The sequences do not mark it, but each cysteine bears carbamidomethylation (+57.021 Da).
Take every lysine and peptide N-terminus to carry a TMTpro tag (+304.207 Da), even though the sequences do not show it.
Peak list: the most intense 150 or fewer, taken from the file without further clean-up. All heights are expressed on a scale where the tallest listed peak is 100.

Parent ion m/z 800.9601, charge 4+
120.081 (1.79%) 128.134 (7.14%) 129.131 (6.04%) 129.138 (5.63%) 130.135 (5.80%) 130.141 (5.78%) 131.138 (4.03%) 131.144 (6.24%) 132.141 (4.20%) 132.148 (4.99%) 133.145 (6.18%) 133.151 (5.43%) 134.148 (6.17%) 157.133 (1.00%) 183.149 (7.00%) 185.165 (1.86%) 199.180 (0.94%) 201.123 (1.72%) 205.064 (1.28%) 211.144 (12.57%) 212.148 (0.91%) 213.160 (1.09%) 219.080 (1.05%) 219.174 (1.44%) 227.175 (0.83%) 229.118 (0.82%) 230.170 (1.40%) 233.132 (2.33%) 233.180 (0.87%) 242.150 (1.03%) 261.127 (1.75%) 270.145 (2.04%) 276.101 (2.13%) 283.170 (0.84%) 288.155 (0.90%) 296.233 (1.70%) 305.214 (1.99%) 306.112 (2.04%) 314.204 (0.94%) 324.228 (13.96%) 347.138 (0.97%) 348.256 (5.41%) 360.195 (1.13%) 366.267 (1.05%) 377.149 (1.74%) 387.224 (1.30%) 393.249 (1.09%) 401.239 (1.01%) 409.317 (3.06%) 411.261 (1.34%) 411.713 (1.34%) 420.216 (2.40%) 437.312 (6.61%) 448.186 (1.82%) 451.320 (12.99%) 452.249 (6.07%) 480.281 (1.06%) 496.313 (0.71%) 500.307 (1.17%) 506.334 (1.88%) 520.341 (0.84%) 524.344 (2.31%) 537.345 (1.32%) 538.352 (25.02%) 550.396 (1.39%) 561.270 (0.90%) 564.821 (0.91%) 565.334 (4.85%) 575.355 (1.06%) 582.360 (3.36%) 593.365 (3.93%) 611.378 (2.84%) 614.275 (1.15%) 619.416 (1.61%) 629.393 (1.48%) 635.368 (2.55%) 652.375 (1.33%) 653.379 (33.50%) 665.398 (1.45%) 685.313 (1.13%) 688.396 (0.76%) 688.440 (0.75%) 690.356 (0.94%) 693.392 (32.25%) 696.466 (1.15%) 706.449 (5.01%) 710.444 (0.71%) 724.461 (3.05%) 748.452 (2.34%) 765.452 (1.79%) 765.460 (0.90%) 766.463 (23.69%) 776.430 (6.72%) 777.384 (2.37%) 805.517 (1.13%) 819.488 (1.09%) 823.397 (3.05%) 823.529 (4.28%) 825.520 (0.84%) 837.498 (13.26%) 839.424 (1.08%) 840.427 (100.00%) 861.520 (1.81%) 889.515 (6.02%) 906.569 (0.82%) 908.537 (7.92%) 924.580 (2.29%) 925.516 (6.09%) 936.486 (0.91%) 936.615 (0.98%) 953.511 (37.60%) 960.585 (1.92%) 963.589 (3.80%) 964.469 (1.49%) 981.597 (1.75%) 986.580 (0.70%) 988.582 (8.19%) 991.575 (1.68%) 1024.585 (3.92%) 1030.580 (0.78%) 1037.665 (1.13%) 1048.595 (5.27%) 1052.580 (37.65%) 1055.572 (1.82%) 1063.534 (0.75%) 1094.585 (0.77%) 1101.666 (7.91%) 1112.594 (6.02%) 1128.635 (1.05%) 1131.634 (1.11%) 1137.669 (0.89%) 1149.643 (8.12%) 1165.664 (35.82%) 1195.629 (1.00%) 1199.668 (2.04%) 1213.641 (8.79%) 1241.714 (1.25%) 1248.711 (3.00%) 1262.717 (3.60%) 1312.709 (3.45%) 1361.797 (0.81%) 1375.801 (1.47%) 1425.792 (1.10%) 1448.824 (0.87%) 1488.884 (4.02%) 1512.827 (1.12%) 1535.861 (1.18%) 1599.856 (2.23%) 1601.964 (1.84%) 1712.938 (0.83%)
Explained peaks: 451.320 y1, 538.352 y2, 653.379 y3, 766.463 y4, 837.498 y5, 908.537 y6, 1055.572 y7, 1112.594 y8, 1213.641 y9, 1312.709 y10, 1425.792 y11, 1512.827 y12, 1599.856 y13, 1712.938 y14, 840.427 b4, 953.511 b5, 1052.580 b6, 1165.664 b7, 1262.717 b8, 1375.801 b9, 1488.884 b10, 1601.964 b11, 520.341 y2-H2O, 635.368 y3-H2O, 748.452 y4-H2O, 819.488 y5-H2O, 991.575 y7-CH4SO, 1048.595 y8-CH4SO, 1094.585 y8-H2O, 1149.643 y9-CH4SO, 1195.629 y9-H2O, 1248.711 y10-CH4SO, 1361.797 y11-CH4SO, 1448.824 y12-CH4SO, 1535.861 y13-CH4SO, 823.397 b4-NH3, 936.486 b5-NH3, 925.516 a5, 1024.585 a6, 1137.669 a7, 183.149 internal-LP-CO, 185.165 internal-LV-CO, 199.180 internal-LI-CO, 201.123 internal-IS, 205.064 internal-GM[Oxidation], 211.144 internal-LP, 213.160 internal-LV, 219.080 internal-M[Oxidation]A, 227.175 internal-LI, 229.118 internal-LD, 242.150 internal-LQ, 270.145 internal-ISS-H2O, 276.101 internal-GM[Oxidation]A, 288.155 internal-ISS, 306.112 internal-TGM[Oxidation], 324.228 internal-LPL, 347.138 internal-GM[Oxidation]AA, 377.149 internal-TGM[Oxidation]A, 387.224 internal-SSLV, 401.239 internal-IISS, 437.312 internal-LPLI, 524.344 internal-PLIIS, 611.378 internal-PLIISS, 305.214 intact tag, 128.134 tag reporter, 129.131 tag reporter, 129.138 tag reporter, 130.135 tag reporter, 130.141 tag reporter, 131.138 tag reporter, 131.144 tag reporter, 132.141 tag reporter, 132.148 tag reporter, 133.145 tag reporter, 133.151 tag reporter, 134.148 tag reporter, 212.148 internal-LP 13C
First choice: M[Dioxidation]LQMLVLPLIISSLVTGM[Oxidation]AALDSK
Match probability: 70%
Other possibilities: MLQM[Dioxidation]LVLPLIISSLVTGM[Oxidation]AALDSK 20%
Same sequence; the site is what is uncertain.
Protein: Excitatory amino acid transporter 1 (Slc1a3, P24942)
Location: 91-114
Measured neutral mass: 3199.811 Da

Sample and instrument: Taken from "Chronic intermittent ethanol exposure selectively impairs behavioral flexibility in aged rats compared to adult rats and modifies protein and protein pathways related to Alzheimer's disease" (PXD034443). The analysed material came from Rattus norvegicus. Sample details: material: hippocampus; time: aged (70 weeks old at start); tmt mix: ethanol gavage and water gavage rats; fraction: 18. Digestion enzyme: trypsin. MS instrument: Q Exactive HF.